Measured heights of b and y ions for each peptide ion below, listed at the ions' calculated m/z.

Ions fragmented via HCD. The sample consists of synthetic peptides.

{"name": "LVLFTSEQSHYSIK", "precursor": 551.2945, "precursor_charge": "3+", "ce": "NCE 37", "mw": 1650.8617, "peakList": {"147.113": [430, "y1"],"213.160": [999, "b2"],"260.197": [150, "y2"],"326.244": [70, "b3"],"347.229": [240, "y3"],"431.725": [20, "y7 2+"],"496.246": [40, "y8 2+"],"510.292": [320, "y4"],"539.762": [240, "y9 2+"],"574.360": [20, "b5"],"590.286": [310, "y10 2+"],"647.351": [260, "y5"],"663.820": [130, "y11 2+"],"720.362": [50, "y12 2+"],"734.383": [380, "y6"],"862.442": [250, "y7"],"991.484": [240, "y8"],"1078.516": [529, "y9"],"1179.564": [460, "y10"],"1326.632": [60, "y11"]}}

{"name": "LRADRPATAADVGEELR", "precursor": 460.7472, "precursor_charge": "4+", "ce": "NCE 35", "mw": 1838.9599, "peakList": {"175.119": [100, "y1"],"288.203": [130, "y2"],"417.246": [150, "y3"],"441.251": [20, "b8 2+"],"456.257": [30, "b4"],"476.770": [80, "b9 2+"],"512.288": [110, "b10 2+"],"546.288": [80, "y4"],"569.802": [999, "b11 2+"],"603.310": [270, "y5"],"619.336": [20, "b12 2+"],"647.847": [40, "b13 2+"]}}

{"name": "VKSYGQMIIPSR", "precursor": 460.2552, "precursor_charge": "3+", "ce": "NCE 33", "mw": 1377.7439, "peakList": {"175.119": [240, "y1"],"180.106": [80, "y3 2+"],"228.171": [20, "b2"],"236.648": [20, "y4 2+"],"262.151": [50, "y2"],"332.177": [30, "b6 2+"],"359.204": [999, "y3"],"397.697": [10, "b7 2+"],"472.288": [619, "y4"],"585.372": [320, "y5"],"640.345": [30, "y11 2+"],"663.346": [180, "b6"],"716.412": [160, "y6"],"794.387": [190, "b7"],"907.471": [90, "b8"]}}

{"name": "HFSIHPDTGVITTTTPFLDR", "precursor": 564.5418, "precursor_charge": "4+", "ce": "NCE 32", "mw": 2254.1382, "peakList": {"175.119": [110, "y1"],"285.135": [90, "b2"],"290.146": [20, "y2"],"311.658": [30, "b5 2+"],"324.179": [360, "y5 2+"],"372.167": [20, "b3"],"374.703": [50, "y6 2+"],"403.230": [90, "y3"],"417.698": [40, "b7 2+"],"435.891": [70, "b12 3+"],"468.222": [40, "b8 2+"],"485.251": [110, "b4"],"496.733": [250, "b9 2+"],"546.267": [779, "b10 2+"],"550.298": [180, "y4"],"602.809": [340, "b11 2+"],"622.310": [160, "b5"],"647.351": [999, "y5"],"653.333": [110, "b12 2+"],"703.857": [10, "b13 2+"],"748.399": [150, "y6"],"834.389": [10, "b7"],"849.446": [100, "y7"],"950.494": [40, "y8"],"992.458": [20, "b9"],"1051.542": [10, "y9"],"1091.527": [80, "b10"],"1204.611": [30, "b11"]}}

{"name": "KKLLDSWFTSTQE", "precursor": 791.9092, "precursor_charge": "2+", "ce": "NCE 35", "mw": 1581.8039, "peakList": {"148.060": [420, "y1"],"257.197": [460, "b2"],"276.119": [999, "y2"],"370.281": [360, "b3"],"377.167": [400, "y3"],"436.255": [60, "b7 2+"],"464.199": [80, "y4"],"483.365": [380, "b4"],"509.790": [80, "b8 2+"],"560.313": [100, "b9 2+"],"565.246": [120, "y5"],"598.392": [519, "b5"],"603.830": [80, "b10 2+"],"654.353": [60, "b11 2+"],"685.424": [280, "b6"],"718.383": [100, "b12 2+"],"871.504": [619, "b7"],"1018.572": [599, "b8"],"1119.620": [460, "b9"],"1206.652": [200, "b10"],"1307.699": [140, "b11"]}}

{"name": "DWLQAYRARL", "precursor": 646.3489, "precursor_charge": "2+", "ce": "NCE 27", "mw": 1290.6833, "peakList": {"132.102": [30, "y1"],"302.114": [140, "b2"],"359.240": [20, "y3"],"415.198": [40, "b3"],"439.254": [10, "y7 2+"],"495.796": [20, "y8 2+"],"543.256": [10, "b4"],"580.802": [120, "b9 2+"],"588.835": [999, "y9 2+"],"933.458": [10, "b7"]}}

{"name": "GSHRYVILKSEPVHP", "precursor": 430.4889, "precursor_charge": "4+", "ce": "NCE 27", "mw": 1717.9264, "peakList": {"116.071": [999, "y1"],"145.061": [40, "b2"],"219.614": [70, "b4 2+"],"225.129": [130, "y4 2+"],"253.130": [180, "y2"],"282.120": [20, "b3"],"301.146": [140, "b5 2+"],"350.680": [290, "b6 2+"],"352.198": [60, "y3"],"381.221": [70, "b10 3+"],"397.214": [80, "y7 2+"],"407.222": [240, "b7 2+"],"424.235": [170, "b11 3+"],"438.221": [80, "b4"],"449.251": [440, "y4"],"453.756": [60, "y8 2+"],"456.586": [110, "b12 3+"],"463.764": [210, "b8 2+"],"479.945": [90, "y12 3+"],"489.609": [30, "b13 3+"],"510.298": [110, "y9 2+"],"525.632": [140, "y13 3+"],"527.811": [60, "b9 2+"],"535.295": [150, "b14 3+"],"571.327": [50, "b10 2+"],"578.293": [40, "y5"],"601.284": [60, "b5"],"635.849": [180, "b11 2+"],"665.325": [140, "y6"],"684.375": [110, "b12 2+"],"700.353": [180, "b6"],"733.909": [310, "b13 2+"],"793.420": [30, "y7"],"813.437": [240, "b7"],"926.521": [220, "b8"],"1054.616": [40, "b9"]}}